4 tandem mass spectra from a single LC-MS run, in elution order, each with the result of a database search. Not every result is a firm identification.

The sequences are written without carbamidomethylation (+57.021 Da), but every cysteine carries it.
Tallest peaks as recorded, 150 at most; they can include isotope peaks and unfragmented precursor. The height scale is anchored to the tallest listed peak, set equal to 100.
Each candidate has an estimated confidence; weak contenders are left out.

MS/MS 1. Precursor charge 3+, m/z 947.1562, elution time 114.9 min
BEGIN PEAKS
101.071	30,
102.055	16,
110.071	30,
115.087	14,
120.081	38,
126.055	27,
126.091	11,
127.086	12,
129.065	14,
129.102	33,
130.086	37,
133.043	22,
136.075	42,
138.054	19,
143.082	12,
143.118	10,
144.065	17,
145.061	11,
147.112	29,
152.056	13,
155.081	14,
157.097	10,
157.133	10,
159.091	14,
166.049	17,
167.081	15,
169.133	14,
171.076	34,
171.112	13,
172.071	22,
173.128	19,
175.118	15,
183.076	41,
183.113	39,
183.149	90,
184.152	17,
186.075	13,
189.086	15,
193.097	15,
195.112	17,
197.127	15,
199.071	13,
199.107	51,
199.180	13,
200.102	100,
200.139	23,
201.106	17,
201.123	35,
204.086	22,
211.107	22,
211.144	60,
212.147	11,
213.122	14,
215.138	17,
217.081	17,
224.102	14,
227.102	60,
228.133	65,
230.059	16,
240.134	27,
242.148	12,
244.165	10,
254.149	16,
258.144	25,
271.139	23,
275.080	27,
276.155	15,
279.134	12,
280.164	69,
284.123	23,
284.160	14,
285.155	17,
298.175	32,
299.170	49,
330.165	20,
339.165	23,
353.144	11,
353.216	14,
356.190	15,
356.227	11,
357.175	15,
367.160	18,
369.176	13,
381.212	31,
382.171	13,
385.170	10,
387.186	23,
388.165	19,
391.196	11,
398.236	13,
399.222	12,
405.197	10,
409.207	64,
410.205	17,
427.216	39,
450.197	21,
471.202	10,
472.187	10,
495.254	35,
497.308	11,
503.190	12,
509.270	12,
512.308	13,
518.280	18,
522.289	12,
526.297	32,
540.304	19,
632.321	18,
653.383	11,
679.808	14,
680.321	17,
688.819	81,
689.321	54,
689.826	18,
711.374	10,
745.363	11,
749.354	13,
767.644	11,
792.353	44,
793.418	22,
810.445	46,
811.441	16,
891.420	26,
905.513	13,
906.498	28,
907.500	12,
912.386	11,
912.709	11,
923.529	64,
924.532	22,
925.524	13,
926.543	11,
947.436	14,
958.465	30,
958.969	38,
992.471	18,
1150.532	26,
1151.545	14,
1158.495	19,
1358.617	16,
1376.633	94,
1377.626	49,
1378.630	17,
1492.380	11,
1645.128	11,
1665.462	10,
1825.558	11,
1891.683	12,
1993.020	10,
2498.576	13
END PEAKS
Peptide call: AQVQVGNILPLSELPEGTTVCNLEEK via the M+1 peak
Est. probability: 0.98
Peaks accounted for: 101.07 = immonium Q, 102.06 = immonium E, 129.10 = y1-H2O, 130.09 = y1-NH3, 133.04 = immonium C(cam), 147.11 = y1, 183.08 = b2-NH3, 200.10 = b2, 201.11 = b2 isotope, 258.14 = y2-H2O, 271.14 = int(VGN), 276.16 = y2, 280.16 = int(PLS-H2O), 284.12 = int(PEG), 285.16 = int(QVG), 298.18 = int(PLS), 299.17 = b3, 330.17 = int(LSE), 339.17 = int(NLE-H2O), 356.19 = int(QVQ), 357.18 = int(NLE), 385.17 = int(PEGT), 387.19 = y3-H2O, 388.17 = int(CNL), 398.24 = int(GNIL), 405.20 = y3, 410.21 = b4-NH3, 427.22 = int(PLSE), 509.27 = b5-NH3, 518.28 = y4, 526.30 = b5, 540.30 = int(PLSEL), 632.32 = y5, 679.81 = y12-H2O^2, 688.82 = y12^2, 689.32 = y12^2 isotope, 689.83 = y12^2 2nd isotope, 745.36 = y13^2, 792.35 = y6, 793.42 = b8-NH3, 810.45 = b8, 891.42 = y7, 905.51 = b9-H2O, 906.50 = b9-NH3, 907.50 = b9-NH3 isotope, 923.53 = b9, 924.53 = b9 isotope, 958.47 = y17^2, 958.97 = y17^2 isotope, 992.47 = y8, 1150.53 = y10, 1151.55 = y10 isotope, 1358.62 = y12-H2O, 1376.63 = y12, 1377.63 = y12 isotope, 1378.63 = y12 2nd isotope

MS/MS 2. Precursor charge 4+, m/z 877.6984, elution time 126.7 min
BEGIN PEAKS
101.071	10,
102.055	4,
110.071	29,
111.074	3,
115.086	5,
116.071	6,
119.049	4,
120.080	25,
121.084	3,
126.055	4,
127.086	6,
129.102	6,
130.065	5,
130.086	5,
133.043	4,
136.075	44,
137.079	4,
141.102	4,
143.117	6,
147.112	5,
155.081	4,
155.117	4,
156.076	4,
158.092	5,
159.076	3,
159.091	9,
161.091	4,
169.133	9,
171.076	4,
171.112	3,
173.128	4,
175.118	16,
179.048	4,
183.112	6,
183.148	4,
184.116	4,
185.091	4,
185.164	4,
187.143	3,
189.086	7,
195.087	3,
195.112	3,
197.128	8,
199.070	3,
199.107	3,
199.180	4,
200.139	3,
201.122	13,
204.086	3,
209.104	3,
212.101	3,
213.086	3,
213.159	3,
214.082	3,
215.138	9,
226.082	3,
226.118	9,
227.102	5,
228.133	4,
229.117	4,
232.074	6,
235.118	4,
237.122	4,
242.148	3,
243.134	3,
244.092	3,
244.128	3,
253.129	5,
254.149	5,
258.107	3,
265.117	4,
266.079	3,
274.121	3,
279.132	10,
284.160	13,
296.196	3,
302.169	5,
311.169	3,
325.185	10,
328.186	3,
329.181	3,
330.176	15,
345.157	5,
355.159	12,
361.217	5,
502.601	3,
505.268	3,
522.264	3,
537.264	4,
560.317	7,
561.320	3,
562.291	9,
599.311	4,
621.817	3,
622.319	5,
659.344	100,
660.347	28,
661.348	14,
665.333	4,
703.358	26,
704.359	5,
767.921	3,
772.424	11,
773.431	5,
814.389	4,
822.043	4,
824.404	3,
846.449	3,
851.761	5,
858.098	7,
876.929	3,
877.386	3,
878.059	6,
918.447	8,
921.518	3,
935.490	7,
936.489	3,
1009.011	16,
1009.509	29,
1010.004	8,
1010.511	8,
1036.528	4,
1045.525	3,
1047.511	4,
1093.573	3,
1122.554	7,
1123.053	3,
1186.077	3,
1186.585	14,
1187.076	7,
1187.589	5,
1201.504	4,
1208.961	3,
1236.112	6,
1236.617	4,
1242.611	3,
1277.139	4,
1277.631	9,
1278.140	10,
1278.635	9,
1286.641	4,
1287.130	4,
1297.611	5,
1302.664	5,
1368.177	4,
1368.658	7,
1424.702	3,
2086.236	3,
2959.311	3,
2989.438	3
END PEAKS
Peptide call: STLVTIN(+0.98)VHEACVDGIHGIPEQVTYIPGSGSVR via the M+1 peak
Est. probability: 0.80
Next best: STLVTINVHEACVDGIHGIPEQ(+0.98)VTYIPGSGSVR via the M+1 peak 0.10
Peaks accounted for, taking the likeliest candidate: 101.07 = immonium Q, 102.06 = immonium E, 110.07 = immonium H, 111.07 = immonium H isotope, 127.09 = int(PG-CO), 133.04 = immonium C(cam), 136.08 = immonium Y, 137.08 = immonium Y isotope, 143.12 = int(GI-CO), 155.08 = int(PG), 158.09 = y1-NH3, 161.09 = a2, 171.08 = b2-H2O, 171.11 = int(GI), 173.13 = int(VT-CO), 175.12 = y1, 183.11 = int(VT-H2O), 185.16 = int(LV-CO), 187.14 = int(TL-CO), 189.09 = b2, 195.09 = int(HG), 197.13 = int(TL-H2O), 199.11 = int(PE-CO), 200.14 = int(QV-CO), 201.12 = int(VT), 213.16 = int(LV), 215.14 = int(TL), 226.12 = int(GSV-H2O), 227.10 = int(PE), 228.13 = int(QV), 229.12 = int(IN(+0.98)), 232.07 = int(AC), 237.12 = int(TY-CO), 244.13 = int(GSV), 258.11 = int(EQ), 265.12 = int(TY), 284.16 = b3-H2O, 302.17 = b3, 311.17 = int(QVT-H2O), 328.19 = int(IN(+0.98)V), 329.18 = int(QVT), 330.18 = y7^2, 355.16 = int(PEQ), 361.22 = y3, 505.27 = y5, 562.29 = y6, 659.34 = y7, 660.35 = y7 isotope, 661.35 = y7 2nd isotope, 772.42 = y8, 773.43 = y8 isotope, 824.40 = b23^3, 858.10 = b24^3, 918.45 = y9-NH3, 935.49 = y9, 936.49 = y9 isotope, 1009.51 = b19^2, 1010.00 = b19^2 isotope, 1010.51 = b19^2 2nd isotope, 1036.53 = y10, 1122.55 = b21^2, 1123.05 = b21^2 isotope, 1186.59 = b22^2, 1236.11 = b23^2, 1236.62 = b23^2 isotope, 1277.63 = b24-H2O^2, 1278.14 = b24-H2O^2 isotope, 1278.64 = b24-H2O^2 2nd isotope, 1286.64 = b24^2, 1368.18 = b25^2, 1424.70 = b26^2

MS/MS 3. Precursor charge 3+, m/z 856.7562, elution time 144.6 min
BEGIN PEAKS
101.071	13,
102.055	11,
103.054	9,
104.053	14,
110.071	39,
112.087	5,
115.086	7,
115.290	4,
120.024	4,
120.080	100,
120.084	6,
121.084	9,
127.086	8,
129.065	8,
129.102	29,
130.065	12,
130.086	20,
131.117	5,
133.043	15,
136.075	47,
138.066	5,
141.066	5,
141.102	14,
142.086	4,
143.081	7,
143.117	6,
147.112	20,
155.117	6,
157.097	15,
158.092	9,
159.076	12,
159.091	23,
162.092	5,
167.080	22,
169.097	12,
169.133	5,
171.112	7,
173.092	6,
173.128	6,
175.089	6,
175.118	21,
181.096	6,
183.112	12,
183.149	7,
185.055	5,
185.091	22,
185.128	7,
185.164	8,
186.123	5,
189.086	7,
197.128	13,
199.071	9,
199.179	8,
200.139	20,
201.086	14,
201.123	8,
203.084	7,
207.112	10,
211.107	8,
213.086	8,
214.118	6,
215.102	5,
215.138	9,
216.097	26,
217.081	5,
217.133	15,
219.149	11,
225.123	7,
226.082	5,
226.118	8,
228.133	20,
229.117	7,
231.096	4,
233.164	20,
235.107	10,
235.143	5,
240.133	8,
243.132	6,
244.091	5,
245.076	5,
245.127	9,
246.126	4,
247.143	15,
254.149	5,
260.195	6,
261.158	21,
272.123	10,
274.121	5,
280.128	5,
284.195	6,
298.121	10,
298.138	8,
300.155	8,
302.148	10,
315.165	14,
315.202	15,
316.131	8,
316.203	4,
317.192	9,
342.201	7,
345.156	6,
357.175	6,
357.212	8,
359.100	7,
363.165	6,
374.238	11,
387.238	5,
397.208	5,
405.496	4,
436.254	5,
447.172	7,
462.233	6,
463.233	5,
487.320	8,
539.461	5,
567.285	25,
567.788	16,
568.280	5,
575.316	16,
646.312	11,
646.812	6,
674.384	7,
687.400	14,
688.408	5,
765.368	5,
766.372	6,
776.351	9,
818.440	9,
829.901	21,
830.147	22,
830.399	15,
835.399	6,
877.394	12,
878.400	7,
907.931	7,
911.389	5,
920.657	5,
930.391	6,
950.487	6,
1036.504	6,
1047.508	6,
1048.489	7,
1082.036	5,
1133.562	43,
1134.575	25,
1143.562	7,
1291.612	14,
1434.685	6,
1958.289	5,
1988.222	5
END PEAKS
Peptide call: IFSQVVGDVDTCLPSMMAELNIK via the M+1 peak
Est. probability: 0.90
Peaks accounted for: 101.07 = immonium Q, 102.06 = immonium E, 104.05 = immonium M, 120.08 = immonium F, 121.08 = immonium F isotope, 129.10 = y1-H2O, 130.09 = y1-NH3, 133.04 = immonium C(cam), 147.11 = y1, 233.16 = a2, 260.20 = y2, 261.16 = b2, 272.12 = int(VGD), 298.12 = int(PSM-H2O), 315.17 = int(SQV), 316.13 = int(PSM), 345.16 = int(FSQ-H2O), 357.18 = int(ELN), 357.21 = y3-NH3, 363.17 = int(FSQ), 374.24 = y3, 447.17 = int(PSMM), 462.23 = int(FSQV), 487.32 = y4, 567.29 = y10^2, 567.79 = y10^2 isotope, 575.32 = b5, 674.38 = b6, 687.40 = y6, 688.41 = y6 isotope, 818.44 = y7, 1036.50 = y9, 1133.56 = y10, 1134.58 = y10 isotope, 1143.56 = b11-H2O, 1434.69 = b13

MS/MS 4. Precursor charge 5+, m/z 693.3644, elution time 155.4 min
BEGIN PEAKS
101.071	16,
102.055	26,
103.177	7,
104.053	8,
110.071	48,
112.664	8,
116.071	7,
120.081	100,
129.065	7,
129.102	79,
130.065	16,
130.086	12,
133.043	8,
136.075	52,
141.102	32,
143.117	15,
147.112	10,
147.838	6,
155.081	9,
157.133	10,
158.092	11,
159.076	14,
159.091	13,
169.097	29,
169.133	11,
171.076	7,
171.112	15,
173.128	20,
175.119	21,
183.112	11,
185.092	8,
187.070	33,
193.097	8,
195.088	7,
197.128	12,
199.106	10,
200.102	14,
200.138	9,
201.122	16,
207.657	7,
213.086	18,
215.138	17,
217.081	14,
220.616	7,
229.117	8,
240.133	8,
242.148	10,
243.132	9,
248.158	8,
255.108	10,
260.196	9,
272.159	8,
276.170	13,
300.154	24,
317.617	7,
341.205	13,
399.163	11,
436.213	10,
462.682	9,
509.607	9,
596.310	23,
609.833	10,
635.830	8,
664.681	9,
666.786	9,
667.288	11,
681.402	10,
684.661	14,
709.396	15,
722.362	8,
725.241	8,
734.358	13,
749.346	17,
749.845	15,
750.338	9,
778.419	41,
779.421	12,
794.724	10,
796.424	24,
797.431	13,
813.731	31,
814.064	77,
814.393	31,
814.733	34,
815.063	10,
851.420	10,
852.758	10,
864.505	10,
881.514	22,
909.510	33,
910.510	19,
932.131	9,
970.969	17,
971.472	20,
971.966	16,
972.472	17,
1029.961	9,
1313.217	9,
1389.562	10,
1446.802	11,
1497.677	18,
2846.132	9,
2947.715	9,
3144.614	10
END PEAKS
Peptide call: DRAPVGLSLLGELAQPAFKPWDVEHCNATLR via the M+2 peak
Est. probability: 0.90
Peaks accounted for: 101.07 = immonium Q, 102.06 = immonium E, 110.07 = immonium H, 120.08 = immonium F, 133.04 = immonium C(cam), 158.09 = y1-NH3, 159.09 = immonium W, 175.12 = y1, 220.62 = b4^2, 255.11 = b2-NH3, 300.15 = int(LGE), 399.16 = int(PWD), 436.21 = y7^2, 596.31 = b6, 681.40 = a7, 709.40 = b7, 734.36 = y6, 749.35 = y12^2, 749.85 = y12^2 isotope, 778.42 = b8-H2O, 779.42 = b8-H2O isotope, 794.72 = y20^3, 796.42 = b8, 797.43 = b8 isotope, 813.73 = y21^3, 814.06 = y21^3 isotope, 814.39 = y21^3 2nd isotope, 814.73 = y21^3 3rd isotope, 851.42 = y22^3, 881.51 = a9, 909.51 = b9, 910.51 = b9 isotope, 970.97 = y16^2, 971.47 = y16^2 isotope, 971.97 = y16^2 2nd isotope, 972.47 = y16^2 3rd isotope, 1497.68 = y12

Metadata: The biological material was derived from Brugia malayi. Sample details: material: microfilariae; time: microfilariae; treatment: PNGase F deglycosylation in 18O water; extract: total tryptic peptides (no enrichment). Peptides were generated by digestion with trypsin. The spectra come from Q Exactive, and fragmentation was by HCD.